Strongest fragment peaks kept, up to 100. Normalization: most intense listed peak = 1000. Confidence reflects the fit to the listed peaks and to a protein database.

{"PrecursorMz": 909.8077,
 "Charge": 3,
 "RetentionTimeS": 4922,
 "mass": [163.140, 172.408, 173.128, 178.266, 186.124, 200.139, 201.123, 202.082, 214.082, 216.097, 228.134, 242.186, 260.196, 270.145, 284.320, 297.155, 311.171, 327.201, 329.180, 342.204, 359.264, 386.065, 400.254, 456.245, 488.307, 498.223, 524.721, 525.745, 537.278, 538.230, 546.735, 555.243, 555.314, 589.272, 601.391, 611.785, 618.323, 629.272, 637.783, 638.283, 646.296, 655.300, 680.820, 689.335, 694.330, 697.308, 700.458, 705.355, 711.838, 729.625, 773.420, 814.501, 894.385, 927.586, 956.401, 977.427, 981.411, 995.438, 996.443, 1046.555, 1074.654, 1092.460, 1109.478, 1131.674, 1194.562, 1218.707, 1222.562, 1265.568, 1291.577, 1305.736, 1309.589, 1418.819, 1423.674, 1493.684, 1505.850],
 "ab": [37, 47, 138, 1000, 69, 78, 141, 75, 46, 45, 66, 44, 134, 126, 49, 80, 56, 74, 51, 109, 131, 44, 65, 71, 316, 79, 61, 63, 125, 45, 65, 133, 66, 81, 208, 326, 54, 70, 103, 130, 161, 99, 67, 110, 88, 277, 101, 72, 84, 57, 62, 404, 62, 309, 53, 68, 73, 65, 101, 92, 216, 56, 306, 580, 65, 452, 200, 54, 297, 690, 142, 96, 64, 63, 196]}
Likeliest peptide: GASIAHC[Carbamidomethyl]PNSNLSLSSGFLNVLEVLK (firm)
Modified residues: carbamidomethylation on C7
Matched intensity: 69%
Bond coverage: 19 of 25
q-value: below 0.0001
Protein: Guanine deaminase (GDA, A0A8I5MZX5)
Location: 388-413
Neutral mass: 2726.401 Da
Fragment matches: 173.13 [internal SI-28], 200.14 [internal NL-28], 201.12 [internal SI], 202.08 [internal NS], 216.10 [b3], 228.13 [internal NL], 242.19 [y2-18], 260.20 [y2], 311.17 [b4-18], 327.20 [internal LNV], 329.18 [b4], 342.20 [internal VLE], 359.26 [y3], 456.25 [internal NVLE], 488.31 [y4], 498.22 [b10^2+], 537.28 [b6], 546.74 [b11-17^2+], 555.24 [b11^2+], 601.39 [y5], 611.79 [b12^2+], 646.30 [b13-18^2+], 655.30 [b13^2+], 697.31 [b7], 700.46 [y6], 711.84 [b14^2+], 814.50 [y7], 927.59 [y8], 977.43 [b10-18], 995.44 [b10], 1074.65 [y9], 1092.46 [b11-17], 1109.48 [b11], 1131.67 [y10], 1194.56 [a12], 1218.71 [y11], 1222.56 [b12], 1291.58 [b13-18], 1305.74 [y12], 1309.59 [b13], 1418.82 [y13], 1505.85 [y14]

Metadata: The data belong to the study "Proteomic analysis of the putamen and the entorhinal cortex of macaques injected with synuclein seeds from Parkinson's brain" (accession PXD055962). Putamen and entorhinal cortex patches lysed in RIPA; 5 µg protein short SDS-PAGE, in-gel trypsin digestion, peptide extraction; label-free LC-MS/MS on Orbitrap Fusion Lumos. Sample details: organism: Papio (baboon). The digest was prepared with trypsin. MS2 spectra: HCD, acquired on Orbitrap Fusion Lumos.